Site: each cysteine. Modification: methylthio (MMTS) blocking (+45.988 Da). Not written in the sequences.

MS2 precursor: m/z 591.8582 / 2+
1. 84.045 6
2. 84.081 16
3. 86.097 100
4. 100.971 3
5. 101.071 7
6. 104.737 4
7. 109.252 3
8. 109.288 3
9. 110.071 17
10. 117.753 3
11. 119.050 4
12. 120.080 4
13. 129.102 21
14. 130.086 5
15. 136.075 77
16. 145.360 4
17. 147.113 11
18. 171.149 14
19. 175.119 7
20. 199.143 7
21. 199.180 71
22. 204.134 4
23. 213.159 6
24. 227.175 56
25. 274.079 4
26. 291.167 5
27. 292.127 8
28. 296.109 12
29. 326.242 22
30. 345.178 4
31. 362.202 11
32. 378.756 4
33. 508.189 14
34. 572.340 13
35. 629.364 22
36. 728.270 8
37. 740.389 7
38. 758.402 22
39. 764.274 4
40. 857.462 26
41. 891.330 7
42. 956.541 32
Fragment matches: y1 at 147.113; y2 at 204.134; y3 at 291.167; y4 at 362.202; y6 at 572.340; y7 at 629.364; y8 at 758.402; y10 at 956.541; b2 at 227.175; b3 at 326.242; y1-H2O at 129.102; y1-NH3 at 130.086; y4-NH3 at 345.178; y8-H2O at 740.389; a2 at 199.180; internal VV-CO at 171.149; internal VV at 199.143; internal IV at 213.159; imm(E-H2O) at 84.045; imm(K-NH3) at 84.081; imm(L/I) at 86.097
Putative IDs:
* IIVVEGPIASGK (near certain)
PTMs: none
Formula: C54H95N13O16
Monoisotopic mass: 1181.7020 Da
Mass error: -0.1 ppm
Intensity explained: 67%
Bond coverage: 9 of 11
Taxon: Diaphorina citri

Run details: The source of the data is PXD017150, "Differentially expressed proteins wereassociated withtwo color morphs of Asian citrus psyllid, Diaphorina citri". The sample comes from Diaphorina citri. The study compares protein profiles of blue and non-blue (gray and yellow) color morphs of the Asian citrus psyllid, which differ in flight capacity and in how efficiently they transmit the Huanglongbing-associated bacterium. It also asks how infection with that bacterium changes the abundance of immunity-related proteins in each morph. Proteins were digested with trypsin. Source instrument: Q Exactive.